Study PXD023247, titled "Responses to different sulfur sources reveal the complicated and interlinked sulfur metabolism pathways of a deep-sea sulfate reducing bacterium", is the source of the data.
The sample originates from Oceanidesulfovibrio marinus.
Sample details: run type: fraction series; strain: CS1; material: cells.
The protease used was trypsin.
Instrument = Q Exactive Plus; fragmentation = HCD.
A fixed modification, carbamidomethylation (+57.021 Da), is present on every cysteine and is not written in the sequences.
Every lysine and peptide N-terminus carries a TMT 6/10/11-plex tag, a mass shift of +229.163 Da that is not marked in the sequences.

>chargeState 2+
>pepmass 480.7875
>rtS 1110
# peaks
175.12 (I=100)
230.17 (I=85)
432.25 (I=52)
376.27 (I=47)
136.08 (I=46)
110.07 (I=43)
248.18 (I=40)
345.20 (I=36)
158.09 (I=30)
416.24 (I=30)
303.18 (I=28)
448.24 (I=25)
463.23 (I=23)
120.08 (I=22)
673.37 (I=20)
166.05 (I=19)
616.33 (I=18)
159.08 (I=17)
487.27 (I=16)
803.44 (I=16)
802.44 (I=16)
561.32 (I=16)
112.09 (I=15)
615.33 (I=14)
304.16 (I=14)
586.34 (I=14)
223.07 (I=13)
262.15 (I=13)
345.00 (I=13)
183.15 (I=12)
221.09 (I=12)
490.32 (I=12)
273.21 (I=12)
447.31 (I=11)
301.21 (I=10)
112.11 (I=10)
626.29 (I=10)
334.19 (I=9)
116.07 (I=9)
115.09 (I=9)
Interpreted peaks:
175.12	y1 +R
301.21	b1 +A
487.27	b3 +EG
586.34	b4 +V
673.37	b5 +S
158.09	y1-17
273.21	a1
112.09	R-17 immonium
230.17	cleaved tag
Likeliest peptide: AEGVSLR (prob. 95%)
Modifications: only the fixed ones; Formula: C38[13C]4H74N11[15N]O13; Precursor error: +0.2 ppm; Explained intensity: 32%; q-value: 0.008; From protein: Polysaccharide export outer membrane protein (E8L03_20180, A0ABX6NK97); Protein's organism: Oceanidesulfovibrio marinus; Measured neutral mass: 959.560 Da; Residues whose order the peaks leave open: E2-G3